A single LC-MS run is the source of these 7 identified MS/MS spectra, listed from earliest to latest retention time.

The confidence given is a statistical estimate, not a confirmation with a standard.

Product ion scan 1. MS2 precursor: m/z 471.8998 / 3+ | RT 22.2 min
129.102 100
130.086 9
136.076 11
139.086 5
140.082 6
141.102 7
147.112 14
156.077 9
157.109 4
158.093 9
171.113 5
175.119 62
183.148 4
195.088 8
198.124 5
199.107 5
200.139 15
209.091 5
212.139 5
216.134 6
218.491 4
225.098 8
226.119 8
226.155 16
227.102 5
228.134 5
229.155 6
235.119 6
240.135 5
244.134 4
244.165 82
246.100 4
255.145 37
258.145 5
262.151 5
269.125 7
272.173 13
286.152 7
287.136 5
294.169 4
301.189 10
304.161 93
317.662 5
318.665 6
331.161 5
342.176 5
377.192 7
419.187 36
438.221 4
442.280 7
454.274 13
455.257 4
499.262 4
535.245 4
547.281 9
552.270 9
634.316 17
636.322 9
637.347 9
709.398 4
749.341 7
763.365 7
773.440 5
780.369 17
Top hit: GSHRNLDSKDER
Assignment confidence: near certain
Lower-ranked matches: none
Error: +1.4 ppm
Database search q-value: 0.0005
Order taken from the database: G1-R4
Annotated peaks: 157.109 [y(1)-H2O+], 158.093 [y(1)-NH3+], 175.119 [y(1)+], 286.152 [y(2)-H2O+], 287.136 [y(2)-NH3+], 304.161 [y(2)+], 317.662 [y(5)++], 331.161 [internal DSK], 419.187 [y(3)+], 438.221 [b(4)+], 499.262 [internal RNLD], 547.281 [y(4)+], 552.270 [b(5)+], 634.316 [y(5)+], 749.341 [y(6)+], 780.369 [b(7)+]

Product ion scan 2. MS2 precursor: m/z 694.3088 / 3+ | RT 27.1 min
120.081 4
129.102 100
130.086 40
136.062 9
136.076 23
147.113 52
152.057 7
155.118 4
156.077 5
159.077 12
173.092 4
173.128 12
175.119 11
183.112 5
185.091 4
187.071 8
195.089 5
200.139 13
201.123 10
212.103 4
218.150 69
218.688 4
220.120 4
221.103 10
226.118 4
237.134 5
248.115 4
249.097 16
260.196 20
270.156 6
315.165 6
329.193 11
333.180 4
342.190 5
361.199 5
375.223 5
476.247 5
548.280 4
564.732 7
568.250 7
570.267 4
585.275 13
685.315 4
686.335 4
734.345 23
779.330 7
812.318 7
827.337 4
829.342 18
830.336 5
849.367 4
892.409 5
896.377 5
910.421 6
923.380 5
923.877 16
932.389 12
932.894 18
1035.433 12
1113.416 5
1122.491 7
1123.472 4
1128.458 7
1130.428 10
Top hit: QGRQDEDGEDGERYIDAK
Assignment confidence: very likely
Lower-ranked matches: none
Error: -2.3 ppm
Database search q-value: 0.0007
Order taken from the database: Q1-R3, Q4-D5, E6-D7, G8-D10, G11-I15
Annotated peaks: 129.102 [y(1)-H2O+], 130.086 [y(1)-NH3+], 136.076 [imm(Y)], 147.113 [y(1)+], 159.077 [internal GE-CO], 187.071 [internal GE], 200.139 [y(2)-H2O+], 201.123 [y(2)-NH3+], 218.150 [y(2)+], 315.165 [y(3)-H2O+], 333.180 [y(3)+], 342.190 [b(3)+], 476.247 [y(8)++], 548.280 [internal RYID], 568.250 [b(5)-NH3+], 585.275 [b(5)+], 812.318 [b(7)-NH3+], 829.342 [b(7)+], 923.380 [b(16)-H2O++], 923.877 [b(16)-NH3++], 932.389 [b(16)++], 932.894 [b(16)++ isotope], 1113.416 [b(10)-NH3+], 1130.428 [b(10)+]

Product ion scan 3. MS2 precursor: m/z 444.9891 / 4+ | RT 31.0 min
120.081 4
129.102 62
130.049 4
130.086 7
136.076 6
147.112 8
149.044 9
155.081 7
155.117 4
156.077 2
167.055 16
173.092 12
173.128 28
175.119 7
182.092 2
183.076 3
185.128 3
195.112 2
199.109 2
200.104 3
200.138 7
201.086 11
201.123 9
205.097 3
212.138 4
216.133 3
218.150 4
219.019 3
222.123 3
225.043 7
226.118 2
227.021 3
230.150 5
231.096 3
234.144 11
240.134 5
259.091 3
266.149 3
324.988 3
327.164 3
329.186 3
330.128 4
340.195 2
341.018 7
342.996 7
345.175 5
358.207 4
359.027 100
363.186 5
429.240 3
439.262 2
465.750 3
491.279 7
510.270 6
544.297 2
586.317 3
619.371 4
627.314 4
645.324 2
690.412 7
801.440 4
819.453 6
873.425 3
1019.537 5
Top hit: TKQAESLAEEAKKESK
Assignment confidence: near certain
Lower-ranked matches: none
Error: +0.4 ppm
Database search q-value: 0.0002
Order taken from the database: T1-K2, E5-S6, A8-E9
Annotated peaks: 129.102 [y(1)-H2O+], 130.086 [y(1)-NH3+], 147.112 [y(1)+], 173.092 [y(3)-H2O++], 212.138 [b(2)-H2O+], 216.133 [y(2)-H2O+], 230.150 [b(2)+], 234.144 [y(2)+], 330.128 [internal AEE], 340.195 [b(3)-H2O+], 345.175 [y(3)-H2O+], 358.207 [b(3)+], 363.186 [y(3)+], 429.240 [b(4)+], 465.750 [y(8)-H2O++], 491.279 [y(4)+], 510.270 [y(9)++], 619.371 [y(5)+], 627.314 [b(6)-H2O+], 645.324 [b(6)+], 690.412 [y(6)+], 801.440 [y(7)-H2O+], 819.453 [y(7)+], 1019.537 [y(9)+]

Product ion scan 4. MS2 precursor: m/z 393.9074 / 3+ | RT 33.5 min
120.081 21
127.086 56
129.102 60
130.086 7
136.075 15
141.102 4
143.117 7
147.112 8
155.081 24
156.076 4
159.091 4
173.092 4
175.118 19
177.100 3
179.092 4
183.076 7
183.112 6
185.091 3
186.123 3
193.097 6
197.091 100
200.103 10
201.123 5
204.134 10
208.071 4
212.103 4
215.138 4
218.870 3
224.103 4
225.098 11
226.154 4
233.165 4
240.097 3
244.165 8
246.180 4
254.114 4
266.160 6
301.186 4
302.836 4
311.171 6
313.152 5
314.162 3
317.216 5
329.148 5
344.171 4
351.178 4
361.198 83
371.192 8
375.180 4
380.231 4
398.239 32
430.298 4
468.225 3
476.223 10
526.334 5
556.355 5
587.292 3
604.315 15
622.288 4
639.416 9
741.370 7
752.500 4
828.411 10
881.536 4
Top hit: VAQEILKPGPK
Assignment confidence: very likely
Lower-ranked matches: none
Error: -1.6 ppm
Order taken from the database: V1-Q3
Annotated peaks: 129.102 [y(1)-H2O+], 130.086 [y(1)-NH3+], 143.117 [a(2)+], 147.112 [y(1)+], 226.154 [y(2)-H2O+], 244.165 [y(2)+], 301.186 [y(3)+], 380.231 [y(4)-H2O+], 398.239 [y(4)+], 526.334 [y(5)+], 639.416 [y(6)+], 752.500 [y(7)+], 881.536 [y(8)+]

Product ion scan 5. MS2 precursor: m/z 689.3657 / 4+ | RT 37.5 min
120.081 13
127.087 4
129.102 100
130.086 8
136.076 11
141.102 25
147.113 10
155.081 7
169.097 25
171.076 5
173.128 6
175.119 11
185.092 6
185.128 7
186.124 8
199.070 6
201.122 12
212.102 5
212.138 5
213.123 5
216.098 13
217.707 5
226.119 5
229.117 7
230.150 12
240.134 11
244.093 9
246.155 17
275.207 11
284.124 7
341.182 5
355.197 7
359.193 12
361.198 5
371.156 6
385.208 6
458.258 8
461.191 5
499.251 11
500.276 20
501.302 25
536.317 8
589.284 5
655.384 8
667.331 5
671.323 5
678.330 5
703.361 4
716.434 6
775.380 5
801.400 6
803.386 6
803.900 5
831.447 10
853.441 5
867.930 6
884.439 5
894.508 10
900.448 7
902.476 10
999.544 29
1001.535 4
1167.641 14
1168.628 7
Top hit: TKEVVEDVKTTEEVPAPADSKPEKK
Assignment confidence: very likely
Lower-ranked matches: none
Error: +0.1 ppm
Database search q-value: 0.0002
Order taken from the database: T1-K2, V5-D7, V8-V14, P15-A16, P17-A18, S20-K21, P22-E23
Annotated peaks: 129.102 [y(1)-H2O+], 130.086 [y(1)-NH3+], 147.113 [y(1)+], 212.138 [b(2)-H2O+], 213.123 [b(2)-NH3+], 230.150 [b(2)+], 240.134 [internal APA], 275.207 [y(2)+], 284.124 [internal PAD], 341.182 [b(3)-H2O+], 355.197 [internal KPE], 359.193 [b(3)+], 371.156 [internal PADS], 458.258 [b(4)+], 461.191 [internal TTEE], 499.251 [internal PADSK], 500.276 [y(9)++], 501.302 [y(4)+], 716.434 [y(6)+], 801.400 [b(7)+], 831.447 [y(7)+], 999.544 [y(9)+], 1167.641 [y(11)+]

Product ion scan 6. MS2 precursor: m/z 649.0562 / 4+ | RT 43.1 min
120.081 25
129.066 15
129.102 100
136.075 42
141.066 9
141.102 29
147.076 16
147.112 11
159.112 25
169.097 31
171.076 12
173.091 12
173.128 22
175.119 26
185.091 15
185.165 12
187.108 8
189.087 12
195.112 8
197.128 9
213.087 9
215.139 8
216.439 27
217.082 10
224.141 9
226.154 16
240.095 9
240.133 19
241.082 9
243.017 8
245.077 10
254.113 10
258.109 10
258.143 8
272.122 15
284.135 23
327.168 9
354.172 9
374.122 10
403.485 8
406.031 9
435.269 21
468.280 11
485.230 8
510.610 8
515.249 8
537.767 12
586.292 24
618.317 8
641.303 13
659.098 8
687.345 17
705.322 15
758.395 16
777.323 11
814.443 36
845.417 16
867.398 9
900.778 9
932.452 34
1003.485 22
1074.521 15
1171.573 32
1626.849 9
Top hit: SSKTEDEEQTSTVPAASSAHDLFR
Assignment confidence: very likely
Lower-ranked matches: none
Error: +0.7 ppm
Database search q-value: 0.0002
Order taken from the database: S1-E7, E8-V13, H20-D21, L22-F23
Annotated peaks: 120.081 [imm(F)], 147.076 [a(2)+], 175.119 [y(1)+], 240.133 [internal PAA], 435.269 [y(3)+], 485.230 [internal PAASSA], 515.249 [b(5)-H2O+], 537.767 [y(10)++], 586.292 [y(11)++], 687.345 [y(5)+], 758.395 [y(6)+], 777.323 [b(7)+], 845.417 [y(7)+], 932.452 [y(8)+], 1003.485 [y(9)+], 1074.521 [y(10)+], 1171.573 [y(11)+]

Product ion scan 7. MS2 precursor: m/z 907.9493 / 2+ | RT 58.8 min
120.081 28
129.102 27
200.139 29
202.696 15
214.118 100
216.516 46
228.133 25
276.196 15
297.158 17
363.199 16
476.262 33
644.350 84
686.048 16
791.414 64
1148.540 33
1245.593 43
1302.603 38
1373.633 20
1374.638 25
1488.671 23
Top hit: VNIDAGPPMEFPAPFGR
Assignment confidence: very likely
Lower-ranked matches: none
Error: +1.1 ppm
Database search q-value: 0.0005
Order taken from the database: V1-N2, P8-E10, P12-A13, P14-R17
Annotated peaks: 120.081 [imm(F)], 200.139 [internal NI-CO], 214.118 [b(2)+], 228.133 [internal NI], 476.262 [y(4)+], 644.350 [y(6)+], 791.414 [y(7)+], 1148.540 [y(10)+], 1245.593 [y(11)+], 1302.603 [y(12)+], 1373.633 [y(13)+], 1374.638 [y(13)+ isotope], 1488.671 [y(14)+]

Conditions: Conditions of this sample: material: conidial surface peptides (trypsin shaving); medium: potato dextrose agar. The proteins had been digested by trypsin. These spectra were measured on Q Exactive HF.